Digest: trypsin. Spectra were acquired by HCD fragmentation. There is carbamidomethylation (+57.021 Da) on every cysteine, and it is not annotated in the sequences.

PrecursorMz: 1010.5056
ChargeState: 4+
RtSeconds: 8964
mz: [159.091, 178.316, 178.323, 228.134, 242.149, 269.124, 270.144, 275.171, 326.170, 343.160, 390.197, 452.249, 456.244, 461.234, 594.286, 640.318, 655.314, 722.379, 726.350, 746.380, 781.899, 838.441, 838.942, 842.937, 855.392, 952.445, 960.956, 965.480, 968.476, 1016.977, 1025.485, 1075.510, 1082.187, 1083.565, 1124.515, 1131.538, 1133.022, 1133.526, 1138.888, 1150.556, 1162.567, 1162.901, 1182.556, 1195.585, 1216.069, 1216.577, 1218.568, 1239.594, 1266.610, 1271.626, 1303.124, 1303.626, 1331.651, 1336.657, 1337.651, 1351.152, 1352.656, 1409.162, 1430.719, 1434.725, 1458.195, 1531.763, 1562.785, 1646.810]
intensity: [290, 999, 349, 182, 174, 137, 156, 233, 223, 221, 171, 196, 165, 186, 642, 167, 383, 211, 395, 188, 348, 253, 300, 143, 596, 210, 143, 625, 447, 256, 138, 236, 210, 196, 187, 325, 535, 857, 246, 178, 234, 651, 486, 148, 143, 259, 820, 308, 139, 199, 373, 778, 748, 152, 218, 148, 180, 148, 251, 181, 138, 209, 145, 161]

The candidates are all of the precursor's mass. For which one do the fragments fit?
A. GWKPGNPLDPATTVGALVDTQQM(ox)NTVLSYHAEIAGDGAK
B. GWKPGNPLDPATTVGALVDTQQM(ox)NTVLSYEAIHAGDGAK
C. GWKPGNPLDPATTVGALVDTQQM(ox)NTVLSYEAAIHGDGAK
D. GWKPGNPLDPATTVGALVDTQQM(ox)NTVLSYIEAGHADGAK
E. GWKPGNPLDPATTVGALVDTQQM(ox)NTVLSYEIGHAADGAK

Candidate D: GWKPGNPLDPATTVGALVDTQQM(ox)NTVLSYIEAGHADGAK. Counting the matched b and y ions gives 21 for A, 22 for B, 21 for C, 25 for D and 23 for E.

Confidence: very high
Ion assignments: 159.09 immonium W; 228.13 int VGA; 242.15 int GAL; 269.12 int PGN; 270.14 int PAT; 275.17 y3; 326.17 int PLD; 390.20 y4; 461.23 y5; 594.29 int PGNPLD; 640.32 b6; 655.31 y7; 726.35 y8; 746.38 b15^2; 781.90 b16^2; 838.44 b17^2; 838.94 b17^2 13C; 855.39 y9; 952.45 y18-NH3^2; 960.96 y18^2; 965.48 b9; 968.48 y10; 1075.51 y20^2; 1124.52 y21-NH3^2; 1131.54 y11; 1133.02 y21^2; 1133.53 y21^2 13C; 1150.56 y22-CH4SO^2; 1182.56 y22^2; 1218.57 y12; 1303.12 y25^2; 1303.63 y25^2 13C; 1331.65 y13; 1352.66 y26^2; 1430.72 y14; 1434.73 b14; 1531.76 y15; 1562.79 b16